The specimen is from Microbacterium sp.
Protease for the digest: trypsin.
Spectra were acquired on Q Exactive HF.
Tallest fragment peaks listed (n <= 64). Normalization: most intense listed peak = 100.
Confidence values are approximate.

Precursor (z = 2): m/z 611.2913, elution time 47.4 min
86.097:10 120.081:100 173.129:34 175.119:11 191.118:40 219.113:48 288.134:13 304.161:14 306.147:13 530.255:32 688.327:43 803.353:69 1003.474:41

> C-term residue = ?
Arginine, written R.

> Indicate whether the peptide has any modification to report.
No modifications to list.

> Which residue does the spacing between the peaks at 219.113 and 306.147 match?
The gap equals 87.034 and corresponds to serine (S), which has a residue mass of 87.032.

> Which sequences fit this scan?
FASIDSAPEER [0.99]

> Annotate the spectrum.
y1 +R = 175.119, y2 +E = 304.161, y4 +PE = 530.255, y6 +SA = 688.327, y7 +D = 803.353, y9 +SI = 1003.474, b2 +FA = 219.113, b3 +S = 306.147, b3-H2O = 288.134, a2 = 191.118, Imm-L/I = 86.097, Imm-F = 120.081